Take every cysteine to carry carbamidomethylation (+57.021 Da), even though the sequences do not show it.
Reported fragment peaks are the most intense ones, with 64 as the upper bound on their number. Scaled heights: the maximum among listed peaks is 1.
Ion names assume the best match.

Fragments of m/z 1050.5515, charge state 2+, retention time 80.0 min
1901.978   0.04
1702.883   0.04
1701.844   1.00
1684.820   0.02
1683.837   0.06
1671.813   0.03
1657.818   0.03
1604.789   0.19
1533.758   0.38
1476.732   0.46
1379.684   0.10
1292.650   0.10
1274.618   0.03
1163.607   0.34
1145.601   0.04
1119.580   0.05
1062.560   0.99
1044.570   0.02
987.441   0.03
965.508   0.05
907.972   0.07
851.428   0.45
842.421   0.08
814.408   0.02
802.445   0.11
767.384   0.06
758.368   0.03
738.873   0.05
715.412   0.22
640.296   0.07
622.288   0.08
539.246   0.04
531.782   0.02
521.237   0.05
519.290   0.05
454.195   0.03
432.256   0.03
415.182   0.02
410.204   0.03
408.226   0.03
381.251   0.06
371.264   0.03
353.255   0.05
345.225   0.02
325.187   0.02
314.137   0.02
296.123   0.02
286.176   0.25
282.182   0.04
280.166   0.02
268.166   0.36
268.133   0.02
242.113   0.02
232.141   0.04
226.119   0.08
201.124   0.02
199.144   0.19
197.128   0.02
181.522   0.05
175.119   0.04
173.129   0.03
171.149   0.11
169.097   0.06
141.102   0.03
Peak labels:
- 141.102: int. PA-CO
- 169.097: int. PA
- 171.149: a2
- 173.129: int. SL-CO
- 175.119: y1
- 197.128: int. PV
- 199.144: b2
- 201.124: int. SL
- 226.119: int. PAG
- 232.141: y2
- 242.113: int. GPS
- 268.166: b3-H2O
- 282.182: int. LPA
- 286.176: b3
- 296.123: int. PSE-H2O
- 314.137: int. PSE
- 345.225: y3
- 381.251: b4-H2O
- 410.204: int. PAGPS
- 415.182: int. PSET
- 432.256: y4
- 519.290: y5
- 531.782: y10++
- 539.246: int. PAGPSE
- 715.412: y7
- 738.873: y14++
- 767.384: y15++
- 802.445: y8
- 842.421: y17-H2O++
- 851.428: y17++
- 907.972: y18++
- 965.508: y9
- 1062.560: y10
- 1145.601: y11-H2O
- 1163.607: y11
- 1292.650: y12
- 1379.684: y13
- 1476.732: y14
- 1533.758: y15
- 1604.789: y16
- 1683.837: y17-H2O
- 1684.820: y17-NH3
- 1701.844: y17
- 1901.978: y19
What it could be:
1. VVSLPAGPSETPYSPVSSLGR (prob. 0.99)
Elemental formula: C93H150N24O31
Precursor error: -0.7 ppm
Share of listed intensity explained: 90%
Bonds covered: 18 of 20
Protein: Nucleoporin FG repeat region protein (TGME49_313430, S8EXW7)
Organism: Toxoplasma gondii
Measured neutral mass: 2099.088 Da
Residues whose order the peaks leave open: P15-V16

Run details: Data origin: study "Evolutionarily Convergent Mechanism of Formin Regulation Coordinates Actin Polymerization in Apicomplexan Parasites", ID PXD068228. The sample comes from Toxoplasma gondii ME49. The enzyme used for digestion was trypsin. These spectra were measured on Orbitrap Eclipse.